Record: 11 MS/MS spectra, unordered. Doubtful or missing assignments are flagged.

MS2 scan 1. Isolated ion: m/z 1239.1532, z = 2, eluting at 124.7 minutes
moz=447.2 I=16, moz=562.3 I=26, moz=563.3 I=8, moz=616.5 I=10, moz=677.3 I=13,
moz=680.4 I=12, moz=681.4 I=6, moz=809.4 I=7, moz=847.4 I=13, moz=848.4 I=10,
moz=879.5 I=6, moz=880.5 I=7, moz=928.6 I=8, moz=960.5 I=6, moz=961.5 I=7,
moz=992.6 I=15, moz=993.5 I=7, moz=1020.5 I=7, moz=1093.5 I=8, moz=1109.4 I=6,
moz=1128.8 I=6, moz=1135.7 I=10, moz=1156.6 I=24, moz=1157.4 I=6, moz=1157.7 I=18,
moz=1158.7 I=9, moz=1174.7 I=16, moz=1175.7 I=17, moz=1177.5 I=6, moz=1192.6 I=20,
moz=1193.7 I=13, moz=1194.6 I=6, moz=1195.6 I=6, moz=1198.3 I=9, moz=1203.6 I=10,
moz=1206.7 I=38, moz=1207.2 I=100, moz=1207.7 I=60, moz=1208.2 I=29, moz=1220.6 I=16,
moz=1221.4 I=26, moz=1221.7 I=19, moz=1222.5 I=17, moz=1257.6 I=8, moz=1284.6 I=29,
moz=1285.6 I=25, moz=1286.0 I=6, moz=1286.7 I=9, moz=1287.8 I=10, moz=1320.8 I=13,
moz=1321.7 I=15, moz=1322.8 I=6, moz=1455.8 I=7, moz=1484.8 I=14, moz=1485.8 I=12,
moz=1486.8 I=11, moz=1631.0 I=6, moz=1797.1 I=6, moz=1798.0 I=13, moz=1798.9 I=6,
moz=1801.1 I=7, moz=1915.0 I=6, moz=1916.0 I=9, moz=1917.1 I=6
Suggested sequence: [iTRAQ8plex]-IM[Oxidation]DQAITVGAPVIGLN[Deamidated]DSGGAR with an M+1 precursor
Match probability: 65%
Other candidates: [iTRAQ8plex]-IM[Oxidation]DQ[Deamidated]AITVGAPVIGLN[Deamidated]DSGGAR (15%); another sequence or form (20%)
A deamidated peptide is hard to tell from a heavier isotope of the unmodified one.
Ion assignments, taking the likeliest candidate:
| m/z | ion |
|---|---|
| 447.2 | y5+ |
| 562.3 | y6+ |
| 677.3 | y7+ |
| 847.4 | y9+ |
| 960.5 | y10+ |
| 1156.6 | y12+ |
| 1284.6 | y14+ |
| 1484.8 | y16+ |
| 1797.1 | y19+ |
| 680.4 | b3+ |
| 879.5 | b5+ |
| 992.6 | b6+ |
| 1093.5 | b7+ |
| 1192.6 | b8+ |
| 1320.8 | b10+ |
| 1915.0 | b16+ |
| 1174.7 | b8-H2O+ |
| 1175.7 | b8-NH3+ |
| 1221.7 | a9+ |
| 563.3 | y6+ 13C |
| 681.4 | b3+ 13C |
| 993.5 | b6+ 13C |
| 1157.4 | y12+ 13C |
| 1193.7 | b8+ 13C |
| 1285.6 | y14+ 13C |
| 1485.8 | y16+ 13C |
| 1916.0 | b16+ 13C |

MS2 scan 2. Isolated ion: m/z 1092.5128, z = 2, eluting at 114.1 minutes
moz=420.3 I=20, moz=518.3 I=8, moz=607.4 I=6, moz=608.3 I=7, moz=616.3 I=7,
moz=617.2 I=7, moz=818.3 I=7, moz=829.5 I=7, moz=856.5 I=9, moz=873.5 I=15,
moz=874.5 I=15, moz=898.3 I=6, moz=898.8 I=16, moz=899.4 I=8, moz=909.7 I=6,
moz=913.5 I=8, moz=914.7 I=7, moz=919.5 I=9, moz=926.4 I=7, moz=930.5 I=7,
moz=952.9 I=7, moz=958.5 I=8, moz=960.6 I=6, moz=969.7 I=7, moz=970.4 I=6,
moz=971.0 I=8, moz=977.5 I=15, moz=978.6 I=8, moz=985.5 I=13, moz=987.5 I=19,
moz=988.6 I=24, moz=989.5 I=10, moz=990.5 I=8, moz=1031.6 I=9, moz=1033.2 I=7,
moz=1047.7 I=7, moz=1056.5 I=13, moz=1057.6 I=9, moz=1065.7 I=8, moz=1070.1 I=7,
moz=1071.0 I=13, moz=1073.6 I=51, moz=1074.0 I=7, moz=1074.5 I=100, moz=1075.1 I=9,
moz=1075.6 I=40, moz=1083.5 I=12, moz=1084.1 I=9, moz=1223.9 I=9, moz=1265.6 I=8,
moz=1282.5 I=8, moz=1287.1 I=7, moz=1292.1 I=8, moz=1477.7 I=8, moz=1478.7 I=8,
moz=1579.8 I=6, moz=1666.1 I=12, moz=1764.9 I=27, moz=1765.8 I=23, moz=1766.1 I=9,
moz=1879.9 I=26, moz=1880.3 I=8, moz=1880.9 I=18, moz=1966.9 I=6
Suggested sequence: unassigned

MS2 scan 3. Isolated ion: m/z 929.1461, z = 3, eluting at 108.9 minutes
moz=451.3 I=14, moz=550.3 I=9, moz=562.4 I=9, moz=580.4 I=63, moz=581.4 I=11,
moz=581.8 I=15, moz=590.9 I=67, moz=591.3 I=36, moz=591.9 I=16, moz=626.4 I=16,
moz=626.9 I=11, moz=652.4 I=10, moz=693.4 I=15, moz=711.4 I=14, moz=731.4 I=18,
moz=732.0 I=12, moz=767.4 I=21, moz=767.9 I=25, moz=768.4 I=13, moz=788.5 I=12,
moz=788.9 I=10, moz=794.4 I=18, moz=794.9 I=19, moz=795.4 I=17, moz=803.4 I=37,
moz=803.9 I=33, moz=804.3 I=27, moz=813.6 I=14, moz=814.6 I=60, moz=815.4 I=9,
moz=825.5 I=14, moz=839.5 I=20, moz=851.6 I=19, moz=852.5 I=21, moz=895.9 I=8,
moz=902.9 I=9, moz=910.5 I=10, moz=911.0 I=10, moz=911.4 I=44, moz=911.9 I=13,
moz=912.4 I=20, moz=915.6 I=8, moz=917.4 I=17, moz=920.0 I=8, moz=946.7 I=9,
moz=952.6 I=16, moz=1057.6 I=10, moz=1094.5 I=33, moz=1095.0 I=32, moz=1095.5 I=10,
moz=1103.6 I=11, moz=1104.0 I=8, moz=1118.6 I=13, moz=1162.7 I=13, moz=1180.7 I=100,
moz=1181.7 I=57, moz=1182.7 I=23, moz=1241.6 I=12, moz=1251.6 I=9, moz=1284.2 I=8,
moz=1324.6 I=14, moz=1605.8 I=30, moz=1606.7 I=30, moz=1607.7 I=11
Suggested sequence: YLSSVSSQETQGGPLAPMTGTIEK[iTRAQ8plex]
Match probability: 99%
Other candidates: nothing close
Formula: C113[13C]7H197N30[15N]O42S
Share of listed intensity explained: 52%
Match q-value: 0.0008
Source protein: Methylcrotonoyl-CoA carboxylase subunit alpha, mitochondrial (MCCC1, Q96RQ3)
Ion assignments:
| m/z | ion |
|---|---|
| 580.4 | y2+ |
| 693.4 | y3+ |
| 851.6 | y5+ |
| 952.6 | y6+ |
| 1180.7 | y8+ |
| 590.9 | y8++ |
| 1251.6 | y9+ |
| 626.4 | y9++ |
| 788.5 | y13++ |
| 1118.6 | y19++ |
| 550.3 | b5+ |
| 852.5 | b8+ |
| 1324.6 | b13+ |
| 711.4 | b14++ |
| 767.9 | b15++ |
| 1605.8 | b16+ |
| 803.4 | b16++ |
| 917.4 | b18++ |
| 1103.6 | b22++ |
| 562.4 | y2-H2O+ |
| 1162.7 | y8-H2O+ |
| 1094.5 | b22-H2O++ |
| 451.3 | b4+ or y1+ |
| 794.4 | y4+ or b16-H2O++ |
| 581.4 | y2+ 13C |
| 1181.7 | y8+ 13C |
| 1606.7 | b16+ 13C |

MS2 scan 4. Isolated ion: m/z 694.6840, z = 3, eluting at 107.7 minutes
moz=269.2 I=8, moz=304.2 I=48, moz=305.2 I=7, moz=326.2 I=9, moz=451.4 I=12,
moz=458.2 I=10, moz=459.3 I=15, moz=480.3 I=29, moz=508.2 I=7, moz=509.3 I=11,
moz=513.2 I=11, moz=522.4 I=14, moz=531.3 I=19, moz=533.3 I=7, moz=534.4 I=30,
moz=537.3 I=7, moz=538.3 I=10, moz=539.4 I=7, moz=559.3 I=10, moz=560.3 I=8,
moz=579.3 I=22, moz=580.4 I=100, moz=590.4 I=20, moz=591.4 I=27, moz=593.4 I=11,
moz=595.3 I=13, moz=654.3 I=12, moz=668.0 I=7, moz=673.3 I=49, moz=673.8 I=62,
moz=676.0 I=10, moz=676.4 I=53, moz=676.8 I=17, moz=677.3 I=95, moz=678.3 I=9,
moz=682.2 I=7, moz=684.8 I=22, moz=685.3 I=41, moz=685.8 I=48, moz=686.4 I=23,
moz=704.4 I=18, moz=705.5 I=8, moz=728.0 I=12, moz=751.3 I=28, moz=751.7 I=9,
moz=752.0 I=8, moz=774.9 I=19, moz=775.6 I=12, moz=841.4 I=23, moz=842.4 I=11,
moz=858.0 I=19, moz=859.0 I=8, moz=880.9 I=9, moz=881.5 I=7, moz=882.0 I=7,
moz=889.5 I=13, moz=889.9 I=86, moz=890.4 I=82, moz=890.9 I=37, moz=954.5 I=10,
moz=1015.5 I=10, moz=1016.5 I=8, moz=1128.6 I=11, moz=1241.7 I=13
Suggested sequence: [iTRAQ8plex]-AYN[Deamidated]M[Oxidation]VDIIHSVVDER
Match probability: 98%
Other candidates: nothing close
Formula: C83[13C]7H144N23[15N]O30S
Share of listed intensity explained: 22%
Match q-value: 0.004
Source protein: Propionyl-CoA carboxylase beta chain, mitochondrial (PCCB, P05166)
Ion assignments:
| m/z | ion |
|---|---|
| 304.2 | y2+ |
| 704.4 | y6+ |
| 841.4 | y7+ |
| 534.4 | y9++ |
| 654.3 | b3+ |
| 1015.5 | b6+ |
| 508.2 | b6++ |
| 1128.6 | b7+ |
| 1241.7 | b8+ |
| 889.9 | b13++ |
| 880.9 | b13-H2O++ |
| 954.5 | y8+ or b14++ |
| 705.5 | y6+ 13C |
| 842.4 | y7+ 13C |
| 1016.5 | b6+ 13C |

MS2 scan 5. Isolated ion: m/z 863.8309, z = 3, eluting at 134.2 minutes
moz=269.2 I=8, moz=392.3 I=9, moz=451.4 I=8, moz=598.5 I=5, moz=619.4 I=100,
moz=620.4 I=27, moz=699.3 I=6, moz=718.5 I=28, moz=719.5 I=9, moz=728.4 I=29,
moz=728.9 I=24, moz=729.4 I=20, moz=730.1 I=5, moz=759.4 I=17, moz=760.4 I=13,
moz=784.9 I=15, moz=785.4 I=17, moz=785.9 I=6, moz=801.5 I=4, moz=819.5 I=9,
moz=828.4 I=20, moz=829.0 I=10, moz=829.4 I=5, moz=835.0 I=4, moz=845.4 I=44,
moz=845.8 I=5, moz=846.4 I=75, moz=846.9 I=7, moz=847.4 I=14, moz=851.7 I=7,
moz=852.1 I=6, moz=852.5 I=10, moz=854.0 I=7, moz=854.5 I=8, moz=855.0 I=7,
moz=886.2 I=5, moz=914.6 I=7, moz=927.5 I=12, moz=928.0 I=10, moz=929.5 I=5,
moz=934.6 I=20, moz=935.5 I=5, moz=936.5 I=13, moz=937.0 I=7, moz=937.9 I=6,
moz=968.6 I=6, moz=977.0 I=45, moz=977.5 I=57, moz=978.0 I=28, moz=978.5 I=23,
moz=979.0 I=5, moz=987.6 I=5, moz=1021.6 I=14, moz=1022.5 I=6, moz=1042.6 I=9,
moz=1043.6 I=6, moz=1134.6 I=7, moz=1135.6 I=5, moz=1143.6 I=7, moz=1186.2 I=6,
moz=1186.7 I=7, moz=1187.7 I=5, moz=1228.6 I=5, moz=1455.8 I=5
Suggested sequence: [iTRAQ8plex]-SPAQILQWQVLSN[Deamidated]TVPAK[iTRAQ8plex]
Match probability: 99%
Other candidates: nothing close
Formula: C104[13C]14H193N29[15N]2O33
Share of listed intensity explained: 46%
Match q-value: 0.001
Source protein: Kappa-casein (CSN3, P02668)
Ion assignments:
| m/z | ion |
|---|---|
| 451.4 | y1+ |
| 619.4 | y3+ |
| 718.5 | y4+ |
| 819.5 | y5+ |
| 934.6 | y6+ |
| 1021.6 | y7+ |
| 1134.6 | y8+ |
| 392.3 | b1+ |
| 914.6 | b6+ |
| 1042.6 | b7+ |
| 1228.6 | b8+ |
| 1455.8 | b10+ |
| 728.4 | b10++ |
| 785.4 | b11++ |
| 828.4 | b12++ |
| 936.5 | b14++ |
| 927.5 | b14-H2O++ |
| 977.5 | b15-H2O++ |
| 620.4 | y3+ 13C |
| 719.5 | y4+ 13C |
| 935.5 | y6+ 13C |
| 1022.5 | y7+ 13C |
| 1043.6 | b7+ 13C |
| 1135.6 | y8+ 13C |

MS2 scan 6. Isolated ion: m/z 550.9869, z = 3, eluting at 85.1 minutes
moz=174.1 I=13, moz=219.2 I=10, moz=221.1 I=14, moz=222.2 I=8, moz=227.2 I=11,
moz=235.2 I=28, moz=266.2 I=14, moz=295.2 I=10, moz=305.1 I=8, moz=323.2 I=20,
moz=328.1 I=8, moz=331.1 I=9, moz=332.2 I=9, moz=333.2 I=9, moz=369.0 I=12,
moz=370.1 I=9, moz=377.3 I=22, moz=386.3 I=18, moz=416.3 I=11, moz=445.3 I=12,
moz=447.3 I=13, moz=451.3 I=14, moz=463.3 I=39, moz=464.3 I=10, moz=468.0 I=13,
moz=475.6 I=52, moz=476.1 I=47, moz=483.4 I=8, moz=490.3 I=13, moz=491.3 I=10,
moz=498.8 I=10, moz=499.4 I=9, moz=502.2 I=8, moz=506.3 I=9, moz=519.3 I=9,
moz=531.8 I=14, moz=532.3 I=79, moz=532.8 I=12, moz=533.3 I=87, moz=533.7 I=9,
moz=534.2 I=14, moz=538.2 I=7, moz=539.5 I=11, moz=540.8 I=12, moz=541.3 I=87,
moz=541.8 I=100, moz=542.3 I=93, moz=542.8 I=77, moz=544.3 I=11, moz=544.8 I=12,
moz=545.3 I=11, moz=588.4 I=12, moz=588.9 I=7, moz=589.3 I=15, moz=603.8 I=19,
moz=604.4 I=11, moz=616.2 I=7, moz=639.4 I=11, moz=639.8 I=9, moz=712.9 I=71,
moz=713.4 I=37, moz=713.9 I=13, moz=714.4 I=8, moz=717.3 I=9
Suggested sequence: LIFAGK[iTRAQ8plex]QLEDGR
Match probability: 99%
Other candidates: nothing close
Formula: C67[13C]7H123N20[15N]O21
Share of listed intensity explained: 26%
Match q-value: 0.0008
Ion assignments:
| m/z | ion |
|---|---|
| 476.1 | y4+ |
| 589.3 | y5+ |
| 717.3 | y6+ |
| 603.8 | y8++ |
| 639.4 | y9++ |
| 712.9 | y10++ |
| 475.6 | y10+++ |
| 227.2 | b2+ |
| 445.3 | b4+ |
| 502.2 | b5+ |
| 468.0 | b6++ |
| 532.3 | b7++ |
| 588.4 | b8++ |

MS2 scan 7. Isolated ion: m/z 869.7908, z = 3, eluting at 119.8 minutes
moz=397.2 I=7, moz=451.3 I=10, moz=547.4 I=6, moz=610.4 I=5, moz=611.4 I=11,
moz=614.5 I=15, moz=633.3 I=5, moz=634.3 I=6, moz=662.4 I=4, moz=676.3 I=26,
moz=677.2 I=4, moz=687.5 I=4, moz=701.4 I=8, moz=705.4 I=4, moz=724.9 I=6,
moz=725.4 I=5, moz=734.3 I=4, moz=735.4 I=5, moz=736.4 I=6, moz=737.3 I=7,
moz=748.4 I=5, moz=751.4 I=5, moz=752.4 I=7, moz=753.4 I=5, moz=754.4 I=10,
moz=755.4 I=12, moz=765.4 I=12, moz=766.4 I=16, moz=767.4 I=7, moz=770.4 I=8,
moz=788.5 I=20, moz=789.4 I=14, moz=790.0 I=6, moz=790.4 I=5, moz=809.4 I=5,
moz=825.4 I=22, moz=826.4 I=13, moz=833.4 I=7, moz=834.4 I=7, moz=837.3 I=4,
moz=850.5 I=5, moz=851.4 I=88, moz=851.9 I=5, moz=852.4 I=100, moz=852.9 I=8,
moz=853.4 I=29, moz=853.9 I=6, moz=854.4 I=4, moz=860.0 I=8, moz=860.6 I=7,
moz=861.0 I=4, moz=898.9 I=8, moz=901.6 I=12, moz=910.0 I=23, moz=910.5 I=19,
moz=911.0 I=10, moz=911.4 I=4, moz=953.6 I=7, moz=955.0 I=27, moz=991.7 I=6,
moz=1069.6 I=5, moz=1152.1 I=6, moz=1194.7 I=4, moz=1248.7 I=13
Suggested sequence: [iTRAQ8plex]-ELTTEIDN[Deamidated]NIEQISSYK[iTRAQ8plex] with an M+1 precursor
Match probability: 55%
Other candidates: [iTRAQ8plex]-ELTTEIDNN[Deamidated]IEQISSYK[iTRAQ8plex] with an M+1 precursor (25%); another sequence or form (20%)
Ion assignments, taking the likeliest candidate:
| m/z | ion |
|---|---|
| 451.3 | y1+ |
| 614.5 | y2+ |
| 701.4 | y3+ |
| 788.5 | y4+ |
| 901.6 | y5+ |
| 547.4 | b2+ |
| 991.7 | b6+ |
| 611.4 | b8++ |
| 724.9 | b10++ |
| 910.0 | b13++ |
| 953.6 | b14++ |
| 770.4 | y4-H2O+ |
| 860.6 | b5-H2O+ |
| 850.5 | a5+ |

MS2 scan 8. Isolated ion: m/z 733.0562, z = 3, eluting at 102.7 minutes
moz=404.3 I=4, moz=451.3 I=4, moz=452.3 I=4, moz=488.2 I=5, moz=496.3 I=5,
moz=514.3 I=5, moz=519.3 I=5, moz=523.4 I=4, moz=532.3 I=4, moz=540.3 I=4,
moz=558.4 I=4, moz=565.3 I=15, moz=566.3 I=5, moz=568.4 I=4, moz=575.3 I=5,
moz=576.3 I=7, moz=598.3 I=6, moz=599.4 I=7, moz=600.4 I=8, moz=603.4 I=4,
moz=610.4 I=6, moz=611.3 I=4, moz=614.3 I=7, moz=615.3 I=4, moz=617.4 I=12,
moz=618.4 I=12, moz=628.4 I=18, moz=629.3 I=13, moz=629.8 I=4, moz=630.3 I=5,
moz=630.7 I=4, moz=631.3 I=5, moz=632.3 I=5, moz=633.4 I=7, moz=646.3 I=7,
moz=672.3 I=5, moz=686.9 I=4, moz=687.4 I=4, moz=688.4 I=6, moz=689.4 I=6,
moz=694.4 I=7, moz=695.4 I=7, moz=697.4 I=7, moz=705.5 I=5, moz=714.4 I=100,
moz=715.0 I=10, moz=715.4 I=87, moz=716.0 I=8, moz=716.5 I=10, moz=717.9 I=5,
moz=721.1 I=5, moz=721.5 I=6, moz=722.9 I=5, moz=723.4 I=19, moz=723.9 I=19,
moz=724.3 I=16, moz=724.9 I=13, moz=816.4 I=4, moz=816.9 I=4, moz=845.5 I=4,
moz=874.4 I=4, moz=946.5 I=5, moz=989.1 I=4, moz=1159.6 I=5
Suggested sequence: [iTRAQ8plex]-VQALEEANN[Deamidated]DLENK[iTRAQ8plex] with an M+1 precursor
Match probability: 75%
Other candidates: [iTRAQ8plex]-VQALEEAN[Deamidated]NDLENK[iTRAQ8plex] with an M+1 precursor (10%); another sequence or form (15%)
Source protein: Keratin, type I cytoskeletal 9 (KRT9, P35527)
Ion assignments, taking the likeliest candidate:
| m/z | ion |
|---|---|
| 451.3 | y1+ |
| 565.3 | y2+ |
| 694.4 | y3+ |
| 576.3 | y7++ |
| 532.3 | b2+ |
| 603.4 | b3+ |
| 845.5 | b5+ |
| 1159.6 | b8+ |
| 566.3 | y2+ 13C |

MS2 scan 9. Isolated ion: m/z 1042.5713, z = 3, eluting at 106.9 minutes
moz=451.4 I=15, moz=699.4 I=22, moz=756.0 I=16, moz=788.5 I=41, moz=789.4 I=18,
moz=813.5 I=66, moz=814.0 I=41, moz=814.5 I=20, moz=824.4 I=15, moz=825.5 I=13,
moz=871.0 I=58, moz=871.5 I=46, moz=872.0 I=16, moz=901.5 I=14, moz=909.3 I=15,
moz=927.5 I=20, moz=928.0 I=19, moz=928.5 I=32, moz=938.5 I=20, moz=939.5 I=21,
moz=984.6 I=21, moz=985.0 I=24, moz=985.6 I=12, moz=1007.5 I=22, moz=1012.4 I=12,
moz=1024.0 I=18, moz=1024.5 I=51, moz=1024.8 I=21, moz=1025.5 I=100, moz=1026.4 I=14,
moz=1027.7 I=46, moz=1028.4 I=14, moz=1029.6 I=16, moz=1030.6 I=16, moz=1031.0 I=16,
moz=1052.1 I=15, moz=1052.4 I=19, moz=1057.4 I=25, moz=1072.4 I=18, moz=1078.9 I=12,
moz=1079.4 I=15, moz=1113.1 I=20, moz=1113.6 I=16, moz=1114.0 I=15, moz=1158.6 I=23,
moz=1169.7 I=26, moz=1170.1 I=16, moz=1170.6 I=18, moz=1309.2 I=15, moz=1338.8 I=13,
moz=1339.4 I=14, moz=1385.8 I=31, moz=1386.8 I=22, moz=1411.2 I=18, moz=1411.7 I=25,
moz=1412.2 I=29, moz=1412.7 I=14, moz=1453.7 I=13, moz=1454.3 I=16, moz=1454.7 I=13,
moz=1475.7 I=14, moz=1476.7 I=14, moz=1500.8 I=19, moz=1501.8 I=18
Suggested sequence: [iTRAQ8plex]-SK[iTRAQ8plex]ELTTEIDN[Deamidated]NIEQISSYK[iTRAQ8plex]
Match probability: 85%
Other candidates: [iTRAQ8plex]-SK[iTRAQ8plex]ELTTEIDNN[Deamidated]IEQISSYK[iTRAQ8plex] (15%)
Same sequence; the site is what is uncertain.
Formula: C115[13C]21H225N32[15N]3O47
Share of listed intensity explained: 34%
Source protein: Keratin, type I cytoskeletal 10 (KRT10, P13645)
Ion assignments, taking the likeliest candidate:
| m/z | ion |
|---|---|
| 788.5 | y4+ |
| 901.5 | y5+ |
| 1029.6 | y6+ |
| 1158.6 | y7+ |
| 1385.8 | y9+ |
| 1500.8 | y10+ |
| 1031.0 | y15++ |
| 824.4 | b2+ |
| 699.4 | b7++ |
| 756.0 | b8++ |
| 813.5 | b9++ |
| 871.0 | b10++ |
| 928.0 | b11++ |
| 985.0 | b12++ |
| 1113.1 | b14++ |
| 1169.7 | b15++ |
| 451.4 | y1+ or y5++ |
| 789.4 | y4+ 13C |
| 1386.8 | y9+ 13C |
| 1501.8 | y10+ 13C |

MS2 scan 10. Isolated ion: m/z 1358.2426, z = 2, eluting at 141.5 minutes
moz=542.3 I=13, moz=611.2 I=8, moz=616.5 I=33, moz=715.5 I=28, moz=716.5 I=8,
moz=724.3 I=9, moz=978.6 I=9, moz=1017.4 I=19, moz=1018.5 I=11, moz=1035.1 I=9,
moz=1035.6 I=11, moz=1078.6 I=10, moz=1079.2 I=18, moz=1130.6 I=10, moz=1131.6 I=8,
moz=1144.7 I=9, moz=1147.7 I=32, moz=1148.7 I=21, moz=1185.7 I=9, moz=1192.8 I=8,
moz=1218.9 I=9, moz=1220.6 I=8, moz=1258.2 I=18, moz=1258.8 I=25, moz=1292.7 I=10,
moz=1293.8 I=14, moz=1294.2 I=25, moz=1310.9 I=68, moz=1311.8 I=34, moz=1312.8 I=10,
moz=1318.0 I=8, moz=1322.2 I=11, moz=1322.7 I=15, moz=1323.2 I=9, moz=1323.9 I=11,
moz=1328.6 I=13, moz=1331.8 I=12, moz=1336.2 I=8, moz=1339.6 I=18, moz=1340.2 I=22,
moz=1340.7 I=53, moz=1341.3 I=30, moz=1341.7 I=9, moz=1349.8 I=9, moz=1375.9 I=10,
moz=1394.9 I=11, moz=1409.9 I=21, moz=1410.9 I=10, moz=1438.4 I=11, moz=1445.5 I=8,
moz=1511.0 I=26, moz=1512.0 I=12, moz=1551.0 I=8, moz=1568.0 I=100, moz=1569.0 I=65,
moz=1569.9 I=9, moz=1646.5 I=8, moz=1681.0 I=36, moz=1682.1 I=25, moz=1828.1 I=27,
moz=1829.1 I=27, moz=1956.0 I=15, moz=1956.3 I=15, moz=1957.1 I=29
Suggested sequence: EAGGNMSIQFLGTVYK[iTRAQ8plex]VNILTR
Match probability: 99%
Other candidates: nothing close
Formula: C114[13C]7H199N32[15N]O35S
Share of listed intensity explained: 60%
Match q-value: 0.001
Source protein: Propionyl-CoA carboxylase alpha chain, mitochondrial (PCCA, P05165)
Ion assignments:
| m/z | ion |
|---|---|
| 616.5 | y5+ |
| 715.5 | y6+ |
| 1147.7 | y7+ |
| 1310.9 | y8+ |
| 1409.9 | y9+ |
| 1511.0 | y10+ |
| 1568.0 | y11+ |
| 1681.0 | y12+ |
| 1828.1 | y13+ |
| 1956.3 | y14+ |
| 978.6 | y14++ |
| 1035.1 | y15++ |
| 1078.6 | y16++ |
| 1258.2 | y20++ |
| 1294.2 | y21++ |
| 1292.7 | y8-H2O+ |
| 1551.0 | y11-NH3+ |
| 542.3 | b6-H2O+ |
| 1017.4 | b10-H2O+ |
| 1130.6 | b11-H2O+ |
| 716.5 | y6+ 13C |
| 1131.6 | b11-H2O+ 13C |
| 1148.7 | y7+ 13C |
| 1311.8 | y8+ 13C |
| 1410.9 | y9+ 13C |
| 1512.0 | y10+ 13C |
| 1569.0 | y11+ 13C |
| 1682.1 | y12+ 13C |
| 1829.1 | y13+ 13C |

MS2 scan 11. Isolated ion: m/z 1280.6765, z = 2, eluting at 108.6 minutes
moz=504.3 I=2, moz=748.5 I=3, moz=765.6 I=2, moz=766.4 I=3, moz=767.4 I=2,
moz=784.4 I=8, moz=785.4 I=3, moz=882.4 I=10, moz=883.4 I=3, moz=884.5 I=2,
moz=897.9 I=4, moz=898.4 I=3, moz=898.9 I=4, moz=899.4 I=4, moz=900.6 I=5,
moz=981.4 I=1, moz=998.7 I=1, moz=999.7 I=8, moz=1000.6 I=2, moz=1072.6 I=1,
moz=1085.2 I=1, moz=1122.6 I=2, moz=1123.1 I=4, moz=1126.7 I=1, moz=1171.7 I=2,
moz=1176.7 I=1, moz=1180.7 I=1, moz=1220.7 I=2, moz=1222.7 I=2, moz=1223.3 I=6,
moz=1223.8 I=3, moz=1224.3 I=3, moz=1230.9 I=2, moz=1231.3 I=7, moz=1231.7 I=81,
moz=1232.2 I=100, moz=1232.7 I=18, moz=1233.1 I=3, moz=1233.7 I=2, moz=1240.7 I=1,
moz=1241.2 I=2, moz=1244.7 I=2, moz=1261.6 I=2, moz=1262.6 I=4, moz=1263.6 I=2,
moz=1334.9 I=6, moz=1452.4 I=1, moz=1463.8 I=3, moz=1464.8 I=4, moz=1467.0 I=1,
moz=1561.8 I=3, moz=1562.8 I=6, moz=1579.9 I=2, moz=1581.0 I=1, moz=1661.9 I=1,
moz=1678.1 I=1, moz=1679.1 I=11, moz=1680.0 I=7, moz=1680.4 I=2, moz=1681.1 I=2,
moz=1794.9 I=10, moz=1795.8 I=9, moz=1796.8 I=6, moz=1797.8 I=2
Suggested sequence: [iTRAQ8plex]-YK[iTRAQ8plex]VPQLEIVPNS[Phospho]AEER
Match probability: 95%
Other candidates: nothing close
Formula: C97[13C]14H183N28[15N]2O36P
Share of listed intensity explained: 38%
Source protein: Alpha-S1-casein (CSN1S1, P02662)
Ion assignments:
| m/z | ion |
|---|---|
| 504.3 | y4+ |
| 882.4 | y7+ |
| 1464.8 | y12+ |
| 1561.8 | y13+ |
| 900.6 | b2+ |
| 999.7 | b3+ |
| 1579.9 | b8+ |
| 1679.1 | b9+ |
| 784.4 | y7-H3PO4+ |
| 1463.8 | y13-H3PO4+ |
| 1562.8 | y14-H3PO4+ |
| 1231.7 | prec-H3PO4++ |
| 1000.6 | b3+ 13C |
| 1581.0 | b8+ 13C |
| 1680.0 | b9+ 13C |

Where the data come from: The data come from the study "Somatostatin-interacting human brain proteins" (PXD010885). The sample analysed here came from Homo sapiens. Sample details: material: brain frontal lobe extract; clinical group: non-dementia postmortem; extract: streptavidin affinity capture eluate with biotinylated somatostatin peptide baits; mixed baits: SST28, SST14, SST14Δ7–10 control. The protease here was trypsin. Which instrument and fragmentation? Orbitrap Fusion ETD and CID. MS2 resolution: low (0.5 m/z tolerance).